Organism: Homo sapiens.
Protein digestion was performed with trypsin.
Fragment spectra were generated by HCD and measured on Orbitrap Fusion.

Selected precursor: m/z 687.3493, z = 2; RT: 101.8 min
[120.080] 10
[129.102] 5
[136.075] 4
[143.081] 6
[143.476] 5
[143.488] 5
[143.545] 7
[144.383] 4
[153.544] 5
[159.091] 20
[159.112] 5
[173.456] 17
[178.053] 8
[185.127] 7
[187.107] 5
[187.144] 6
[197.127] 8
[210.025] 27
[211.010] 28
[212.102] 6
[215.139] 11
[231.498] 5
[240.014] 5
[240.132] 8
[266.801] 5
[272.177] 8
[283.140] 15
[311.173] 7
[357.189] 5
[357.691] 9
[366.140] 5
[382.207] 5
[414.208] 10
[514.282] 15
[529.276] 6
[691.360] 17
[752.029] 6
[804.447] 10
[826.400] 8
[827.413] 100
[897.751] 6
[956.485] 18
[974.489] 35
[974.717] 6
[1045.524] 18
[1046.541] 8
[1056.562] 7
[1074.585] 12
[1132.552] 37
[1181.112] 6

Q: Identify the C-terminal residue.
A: R = arginine.

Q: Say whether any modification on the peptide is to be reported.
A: Yes: a heavy SILAC label on R13.

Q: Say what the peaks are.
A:
120.08	immonium F
143.08	b2
159.11	internal VS-CO
185.13	y1
187.11	internal VS
311.17	b4-H2O
382.21	b5-H2O
414.21	y7^2
514.28	y4
529.28	b6-H2O
827.41	y7
956.49	y8-H2O
974.49	y8
1045.52	y9
1132.55	y10

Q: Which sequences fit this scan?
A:
1. AAVSAFPTDSLER(+10) - firm, 99%